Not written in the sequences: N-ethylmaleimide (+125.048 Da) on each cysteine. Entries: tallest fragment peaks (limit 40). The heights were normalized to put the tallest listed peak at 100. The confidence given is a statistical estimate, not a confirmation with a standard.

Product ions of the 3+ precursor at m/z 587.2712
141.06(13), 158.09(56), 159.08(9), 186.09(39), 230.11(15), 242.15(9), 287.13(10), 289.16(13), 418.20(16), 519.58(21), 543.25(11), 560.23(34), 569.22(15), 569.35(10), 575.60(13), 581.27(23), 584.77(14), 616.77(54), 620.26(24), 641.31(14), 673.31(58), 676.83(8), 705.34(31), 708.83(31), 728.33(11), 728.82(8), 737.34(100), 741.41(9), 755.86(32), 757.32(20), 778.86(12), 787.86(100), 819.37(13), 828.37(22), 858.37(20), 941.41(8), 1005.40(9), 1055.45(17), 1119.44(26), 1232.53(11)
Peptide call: NATGALLNM[Oxidation]THSDENR
ID confidence: confident
Formula: C69H114N24O28S; Theoretical neutral mass: 1758.7955 Da; Mass error: -2.1 ppm; Explained intensity: 87%; Cleavages seen: 12 of 15; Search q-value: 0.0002
Identified fragments: 141.06 (internal-TG-H2O), 158.09 (a2), 159.08 (internal-TG), 186.09 (b2), 230.11 (internal-ATG), 242.15 (internal-GAL), 287.13 (b3), 289.16 (y2), 418.20 (y3), 560.23 (y9^2), 581.27 (p-H2O^3), 584.77 (y10-CH4SO^2), 616.77 (y10^2), 620.26 (y5), 641.31 (y11-CH4SO^2), 673.31 (y11^2), 676.83 (y12-CH4SO^2), 705.34 (y13-CH4SO^2), 708.83 (y12^2), 728.33 (y13-H2O^2), 728.82 (y13-NH3^2), 737.34 (y13^2), 755.86 (y14-CH4SO^2), 757.32 (y6), 778.86 (y14-H2O^2), 787.86 (y14^2), 858.37 (y7), 1005.40 (y8), 1055.45 (y9-CH4SO), 1119.44 (y9), 1232.53 (y10)

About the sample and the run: Species in the dataset: Yarrowia lipolytica and Rhodotorula toruloides. Conditions of this sample: strain: IFO0880; material: cells; method: label-free data-dependent acquisition, Orbitrap Fusion Lumos. Proteolysis: trypsin. The data were collected using HCD fragmentation.